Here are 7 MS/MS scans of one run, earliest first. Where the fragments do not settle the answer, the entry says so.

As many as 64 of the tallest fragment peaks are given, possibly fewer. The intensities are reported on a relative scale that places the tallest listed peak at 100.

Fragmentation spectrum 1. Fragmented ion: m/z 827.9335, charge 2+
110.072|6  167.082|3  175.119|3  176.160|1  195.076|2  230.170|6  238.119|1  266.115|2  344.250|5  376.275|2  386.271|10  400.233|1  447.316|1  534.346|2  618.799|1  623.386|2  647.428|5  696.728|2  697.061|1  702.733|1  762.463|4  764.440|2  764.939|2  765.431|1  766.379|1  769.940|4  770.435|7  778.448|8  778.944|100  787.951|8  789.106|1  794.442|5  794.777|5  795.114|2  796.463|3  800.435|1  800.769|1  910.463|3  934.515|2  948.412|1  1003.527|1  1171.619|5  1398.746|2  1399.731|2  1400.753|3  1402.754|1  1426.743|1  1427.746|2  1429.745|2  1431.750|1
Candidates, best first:
  (tmt)-RPAS(ph)GDDLSAK(tmt) (0.99)
Molecular formula: C61[13C]8H118N17[15N]2O25P
Identified fragments:
m/z 376.28: y1
m/z 447.32: y2
m/z 534.35: y3
m/z 647.43: y4
m/z 762.46: y5
m/z 934.52: y7
m/z 386.27: b1
m/z 1003.53: y8-H3PO4
m/z 1171.62: y10-H3PO4
m/z 623.39: b4-H3PO4
m/z 910.46: b7-H3PO4
m/z 778.94: precursor-H3PO4++
m/z 230.17: whole tag

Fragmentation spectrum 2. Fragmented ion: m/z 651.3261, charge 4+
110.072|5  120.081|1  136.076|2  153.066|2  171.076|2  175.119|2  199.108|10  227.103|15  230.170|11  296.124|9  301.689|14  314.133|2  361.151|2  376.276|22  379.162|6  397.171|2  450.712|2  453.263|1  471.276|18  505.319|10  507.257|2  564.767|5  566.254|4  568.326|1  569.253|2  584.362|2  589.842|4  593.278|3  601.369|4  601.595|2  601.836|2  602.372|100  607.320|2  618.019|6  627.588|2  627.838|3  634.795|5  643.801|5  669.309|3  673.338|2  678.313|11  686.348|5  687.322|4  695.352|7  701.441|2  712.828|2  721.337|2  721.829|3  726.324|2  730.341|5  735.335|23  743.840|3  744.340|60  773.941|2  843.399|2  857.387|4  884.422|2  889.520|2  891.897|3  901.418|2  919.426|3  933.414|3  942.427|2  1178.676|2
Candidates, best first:
  (tmt)-ATS(ph)PPHLDGTSNPESTVPEK(tmt) (0.90)
  (tmt)-AT(ph)SPPHLDGTSNPESTVPEK(tmt) (0.10)
Same sequence; the site is what is uncertain.
Molecular formula: C103[13C]8H179N26[15N]2O41P
Identified fragments for the leading candidate:
m/z 376.28: y1
m/z 505.32: y2
m/z 602.37: y3
m/z 301.69: y3++
m/z 701.44: y4
m/z 889.52: y6
m/z 569.25: b3
m/z 450.71: b6++
m/z 507.26: b7++
m/z 564.77: b8++
m/z 593.28: b9++
m/z 643.80: b10++
m/z 687.32: b11++
m/z 744.34: b12++
m/z 857.39: b14++
m/z 584.36: y3-H2O
m/z 471.28: b3-H3PO4
m/z 568.33: b4-H3PO4
m/z 634.80: b10-H2O++
m/z 678.31: b11-H2O++
m/z 695.35: b12-H3PO4++
m/z 735.34: b12-H2O++
m/z 891.90: b15-H2O++
m/z 942.43: b16-H2O++
m/z 199.11: int(PE-CO)
m/z 227.10: int(PE)
m/z 296.12: int(PES-H2O)
m/z 314.13: int(PES)
m/z 110.07: immonium H
m/z 230.17: whole tag

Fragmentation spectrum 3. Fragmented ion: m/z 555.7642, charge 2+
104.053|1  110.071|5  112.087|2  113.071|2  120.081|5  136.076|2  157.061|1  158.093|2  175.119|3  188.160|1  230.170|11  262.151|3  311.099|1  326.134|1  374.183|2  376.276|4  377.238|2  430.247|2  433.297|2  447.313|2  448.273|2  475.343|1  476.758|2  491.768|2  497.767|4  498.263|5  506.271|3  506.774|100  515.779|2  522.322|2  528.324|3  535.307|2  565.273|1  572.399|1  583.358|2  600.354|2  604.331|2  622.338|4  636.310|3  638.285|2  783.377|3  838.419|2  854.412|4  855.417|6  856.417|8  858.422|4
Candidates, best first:
  (tmt)-FASS(ph)FSR (0.70)
  (tmt)-FASSFS(ph)R (0.25)
Same sequence; the site is what is uncertain.
Identified fragments for the leading candidate:
m/z 175.12: y1
m/z 262.15: y2
m/z 377.24: b1
m/z 448.27: b2
m/z 535.31: b3
m/z 158.09: y1-NH3
m/z 565.27: y5-H3PO4
m/z 636.31: y6-H3PO4
m/z 604.33: b4-H3PO4
m/z 506.77: precursor-H3PO4++
m/z 112.09: immonium R-NH3
m/z 120.08: immonium F
m/z 230.17: whole tag

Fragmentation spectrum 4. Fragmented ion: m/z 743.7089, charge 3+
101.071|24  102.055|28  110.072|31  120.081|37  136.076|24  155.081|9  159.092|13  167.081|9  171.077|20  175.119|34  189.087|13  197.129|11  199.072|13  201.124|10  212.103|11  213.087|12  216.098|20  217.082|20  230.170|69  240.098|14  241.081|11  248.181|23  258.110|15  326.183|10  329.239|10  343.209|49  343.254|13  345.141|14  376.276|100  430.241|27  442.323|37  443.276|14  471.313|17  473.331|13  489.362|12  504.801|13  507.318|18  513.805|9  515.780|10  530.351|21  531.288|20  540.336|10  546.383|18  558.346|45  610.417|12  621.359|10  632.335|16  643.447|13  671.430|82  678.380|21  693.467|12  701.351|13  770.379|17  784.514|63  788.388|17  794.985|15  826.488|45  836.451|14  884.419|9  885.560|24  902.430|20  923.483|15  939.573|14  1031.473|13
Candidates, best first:
  (tmt)-LQSLLTSQENSS(ph)TTSPAR (0.75)
  (tmt)-LQSLLTSQENS(ph)STTSPAR (0.15)
Same sequence; the site is what is uncertain.
Identified fragments for the leading candidate:
m/z 175.12: y1
m/z 343.21: y3
m/z 430.24: y4
m/z 531.29: y5
m/z 632.34: y6
m/z 343.25: b1
m/z 471.31: b2
m/z 558.35: b3
m/z 671.43: b4
m/z 784.51: b5
m/z 885.56: b6
m/z 326.18: y3-NH3
m/z 701.35: y7-H3PO4
m/z 788.39: y8-H3PO4
m/z 902.43: y9-H3PO4
m/z 1031.47: y10-H3PO4
m/z 540.34: b3-H2O
m/z 530.35: a3
m/z 345.14: int(SQE)
m/z 101.07: immonium Q
m/z 102.06: immonium E
m/z 230.17: whole tag

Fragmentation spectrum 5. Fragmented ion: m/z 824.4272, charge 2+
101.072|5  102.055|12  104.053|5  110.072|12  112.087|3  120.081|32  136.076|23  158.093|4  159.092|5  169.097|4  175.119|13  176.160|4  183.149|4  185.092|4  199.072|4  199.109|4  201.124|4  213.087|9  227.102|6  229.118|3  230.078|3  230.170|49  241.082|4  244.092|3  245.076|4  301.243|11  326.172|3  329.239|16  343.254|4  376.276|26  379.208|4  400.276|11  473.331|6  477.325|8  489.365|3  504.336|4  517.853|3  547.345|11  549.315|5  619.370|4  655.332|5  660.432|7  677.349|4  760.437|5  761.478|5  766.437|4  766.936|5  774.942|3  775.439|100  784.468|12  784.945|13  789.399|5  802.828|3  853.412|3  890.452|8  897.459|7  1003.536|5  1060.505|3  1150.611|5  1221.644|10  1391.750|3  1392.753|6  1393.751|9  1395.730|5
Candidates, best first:
  (tmt)-VAFITGGGS(ph)GIGFR (0.99)
Molecular formula: C69[13C]4H116N18[15N]O22P
Identified fragments:
m/z 175.12: y1
m/z 379.21: y3
m/z 549.32: y5
m/z 329.24: b1
m/z 400.28: b2
m/z 547.35: b3
m/z 660.43: b4
m/z 761.48: b5
m/z 158.09: y1-NH3
m/z 789.40: y9-H3PO4
m/z 890.45: y10-H3PO4
m/z 1003.54: y11-H3PO4
m/z 1150.61: y12-H3PO4
m/z 1221.64: y13-H3PO4
m/z 301.24: a1
m/z 775.44: precursor-H3PO4++
m/z 112.09: immonium R-NH3
m/z 120.08: immonium F
m/z 230.17: whole tag

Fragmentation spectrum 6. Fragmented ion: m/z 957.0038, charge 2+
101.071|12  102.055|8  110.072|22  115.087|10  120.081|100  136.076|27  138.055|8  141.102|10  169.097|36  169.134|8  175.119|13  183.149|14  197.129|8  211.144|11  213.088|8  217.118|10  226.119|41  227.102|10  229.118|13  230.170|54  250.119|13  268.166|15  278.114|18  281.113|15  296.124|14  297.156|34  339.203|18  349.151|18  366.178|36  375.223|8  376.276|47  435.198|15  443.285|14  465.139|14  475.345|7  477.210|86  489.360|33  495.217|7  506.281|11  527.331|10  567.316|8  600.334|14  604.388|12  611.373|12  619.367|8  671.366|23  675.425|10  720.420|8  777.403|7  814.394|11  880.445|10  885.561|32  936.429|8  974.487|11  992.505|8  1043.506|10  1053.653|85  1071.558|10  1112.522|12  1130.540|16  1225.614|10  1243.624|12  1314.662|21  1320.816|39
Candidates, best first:
  (ac)-SS(ph)PAQPAVPAPLADLK(tmt) (0.85)
  (ac)-S(ph)SPAQPAVPAPLADLK(tmt) (0.15)
Same sequence; the site is what is uncertain.
Molecular formula: C80[13C]4H139N19[15N]O28P
Identified fragments for the leading candidate:
m/z 376.28: y1
m/z 489.36: y2
m/z 604.39: y3
m/z 675.43: y4
m/z 885.56: y6
m/z 1053.65: y8
m/z 527.33: y8++
m/z 1320.82: y11
m/z 465.14: b4
m/z 296.12: b3-H3PO4
m/z 495.22: b5-H3PO4
m/z 102.06: a1
m/z 268.17: int(PAV)
m/z 297.16: int(PAQ)
m/z 339.20: int(AVPA)
m/z 101.07: immonium Q
m/z 230.17: whole tag

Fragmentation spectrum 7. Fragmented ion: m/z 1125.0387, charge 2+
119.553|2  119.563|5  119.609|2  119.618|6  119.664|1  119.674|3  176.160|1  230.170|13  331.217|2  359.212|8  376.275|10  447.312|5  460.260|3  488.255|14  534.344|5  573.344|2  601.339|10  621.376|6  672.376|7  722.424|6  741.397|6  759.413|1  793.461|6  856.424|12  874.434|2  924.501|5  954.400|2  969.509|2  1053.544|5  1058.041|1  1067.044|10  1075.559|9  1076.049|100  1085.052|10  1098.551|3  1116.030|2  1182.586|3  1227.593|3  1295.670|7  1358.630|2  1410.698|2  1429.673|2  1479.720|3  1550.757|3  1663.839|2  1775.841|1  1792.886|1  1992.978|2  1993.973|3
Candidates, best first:
  (tmt)-EELAS(ph)DLEEMATSSAK(tmt) (0.99)
Molecular formula: C85[13C]8H156N19[15N]2O38PS
Identified fragments:
m/z 376.28: y1
m/z 447.31: y2
m/z 534.34: y3
m/z 621.38: y4
m/z 722.42: y5
m/z 793.46: y6
m/z 924.50: y7
m/z 1053.54: y8
m/z 1182.59: y9
m/z 1295.67: y10
m/z 1410.70: y11
m/z 359.21: b1
m/z 488.26: b2
m/z 601.34: b3
m/z 672.38: b4
m/z 954.40: b6
m/z 1479.72: y12-H3PO4
m/z 1550.76: y13-H3PO4
m/z 1663.84: y14-H3PO4
m/z 1792.89: y15-H3PO4
m/z 741.40: b5-H3PO4
m/z 856.42: b6-H3PO4
m/z 969.51: b7-H3PO4
m/z 1098.55: b8-H3PO4
m/z 1227.59: b9-H3PO4
m/z 1358.63: b10-H3PO4
m/z 1429.67: b11-H3PO4
m/z 331.22: a1
m/z 460.26: a2
m/z 573.34: a3
m/z 1076.05: precursor-H3PO4++
m/z 1116.03: precursor-H2O++
m/z 230.17: whole tag

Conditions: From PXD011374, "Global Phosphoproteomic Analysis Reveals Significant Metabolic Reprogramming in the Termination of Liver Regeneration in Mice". This one is from Mus musculus. Experimental condition: material: liver; extract: phosphopeptides (IMAC enrichment). The protein sample was treated with trypsin for digestion. Measured on Q Exactive Plus (HCD).